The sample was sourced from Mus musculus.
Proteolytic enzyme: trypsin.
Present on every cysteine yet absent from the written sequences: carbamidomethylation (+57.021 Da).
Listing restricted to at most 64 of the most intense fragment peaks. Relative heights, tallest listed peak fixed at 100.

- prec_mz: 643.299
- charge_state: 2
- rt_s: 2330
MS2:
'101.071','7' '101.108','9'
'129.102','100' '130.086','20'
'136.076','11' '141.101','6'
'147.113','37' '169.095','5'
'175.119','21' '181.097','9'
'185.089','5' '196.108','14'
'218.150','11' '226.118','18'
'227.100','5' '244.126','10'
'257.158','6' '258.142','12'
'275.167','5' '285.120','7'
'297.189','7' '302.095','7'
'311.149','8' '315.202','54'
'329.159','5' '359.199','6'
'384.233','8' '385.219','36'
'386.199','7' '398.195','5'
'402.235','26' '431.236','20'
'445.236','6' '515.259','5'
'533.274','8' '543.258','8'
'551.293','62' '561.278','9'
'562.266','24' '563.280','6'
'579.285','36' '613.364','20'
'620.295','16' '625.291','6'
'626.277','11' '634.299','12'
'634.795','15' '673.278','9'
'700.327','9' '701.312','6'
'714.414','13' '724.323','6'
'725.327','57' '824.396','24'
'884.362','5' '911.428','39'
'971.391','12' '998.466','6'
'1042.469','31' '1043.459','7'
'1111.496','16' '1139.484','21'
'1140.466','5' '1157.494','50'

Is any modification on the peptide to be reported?
Yes, list formylation on S2.

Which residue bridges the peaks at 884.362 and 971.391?
The peaks are 87.029 apart, matching serine (S) with residue mass 87.032.

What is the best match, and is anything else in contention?
KS(fo)MSVYCSPAK (prob. 90%)

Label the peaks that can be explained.
y1+: 147.11
y2+: 218.15
y3+: 315.20
y4+: 402.24
y5+: 562.27
y6+: 725.33
y7+: 824.40
y8+: 911.43
y9+: 1042.47
y10+: 1157.49
b2+: 244.13
b7+: 884.36
b8+: 971.39
b10+: 1139.48
y1-H2O+: 129.10
y1-NH3+: 130.09
y3-H2O+: 297.19
y10-NH3+: 1140.47
b2-H2O+: 226.12
b2-NH3+: 227.10
b5-H2O+: 543.26
a1+: 101.11
a10+: 1111.50
precursor-H2O++: 634.30
internal PA-CO: 141.10
internal PA: 169.10
immonium Y: 136.08
precursor-H2O++ isotope: 634.80

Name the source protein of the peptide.
Sarcoplasmic/endoplasmic reticulum calcium ATPase 1 (Atp2a1, Q8R429), residues 492 to 502.

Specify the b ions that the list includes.
b2, b7, b8 and b10.

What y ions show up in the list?
y1, y2, y3, y4, y5, y6, y7, y8, y9 and y10.